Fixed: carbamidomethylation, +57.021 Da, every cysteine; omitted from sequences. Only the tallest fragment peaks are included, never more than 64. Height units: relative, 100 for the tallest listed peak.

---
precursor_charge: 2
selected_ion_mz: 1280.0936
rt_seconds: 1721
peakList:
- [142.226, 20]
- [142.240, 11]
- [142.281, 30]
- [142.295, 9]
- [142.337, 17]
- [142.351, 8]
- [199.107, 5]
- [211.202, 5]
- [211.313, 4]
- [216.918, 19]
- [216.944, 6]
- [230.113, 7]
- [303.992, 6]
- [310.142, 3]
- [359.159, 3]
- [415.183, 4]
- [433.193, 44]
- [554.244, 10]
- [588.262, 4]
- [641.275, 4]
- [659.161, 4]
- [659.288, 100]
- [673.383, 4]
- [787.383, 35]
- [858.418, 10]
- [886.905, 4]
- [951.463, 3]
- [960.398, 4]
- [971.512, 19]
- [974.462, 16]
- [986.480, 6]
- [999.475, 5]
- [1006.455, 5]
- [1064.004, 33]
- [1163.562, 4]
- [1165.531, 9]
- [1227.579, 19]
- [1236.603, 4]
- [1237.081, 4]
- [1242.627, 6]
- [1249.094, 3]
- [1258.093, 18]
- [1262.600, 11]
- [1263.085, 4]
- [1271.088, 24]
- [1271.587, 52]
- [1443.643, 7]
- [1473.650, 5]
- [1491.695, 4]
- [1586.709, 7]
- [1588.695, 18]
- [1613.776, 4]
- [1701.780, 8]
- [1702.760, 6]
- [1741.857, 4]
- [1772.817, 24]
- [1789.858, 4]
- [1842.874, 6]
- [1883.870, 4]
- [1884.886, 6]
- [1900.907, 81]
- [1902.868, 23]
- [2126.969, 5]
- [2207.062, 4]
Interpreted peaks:
  433.193 y4
  659.288 y6
  787.383 y7
  858.418 y8
  971.512 y9
  1242.627 y11
  1613.776 y14
  1741.857 y15
  1842.874 y16
  986.480 y17++
  1165.531 y20++
  230.113 b2
  588.262 b5
  1473.650 b12
  1588.695 b13
  1701.780 b14
  1772.817 b15
  886.905 b15++
  1900.907 b16
  999.475 b17++
  2126.969 b18
  1064.004 b18++
  1227.579 b21++
  415.183 y4-H2O
  641.275 y6-H2O
  1883.870 b16-NH3
  2207.062 b19-NH3
  1271.088 parent-H2O++
  1271.587 parent-NH3++
  199.107 int PT
  554.244 int PEPTE
  1884.886 b16-NH3 13C
Top hit: TQTQEETQNQERDLAKPEPTES
Probability: 0.99
Competing matches: none
Elemental formula: C103H167N31O45 | Error: -0.2 ppm | Bonds covered: 14 of 21 | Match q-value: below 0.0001 | Source protein: A-kinase anchoring protein 12 (AKAP12, A0A3Q1MSB2) | Protein positions: 1719-1740 | Organism: Bos taurus

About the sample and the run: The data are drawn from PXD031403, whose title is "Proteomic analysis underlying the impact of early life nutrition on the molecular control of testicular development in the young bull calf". The specimen is from Bos taurus. Peptides were generated by digestion with trypsin. The spectra come from Q Exactive, and fragmentation was by HCD.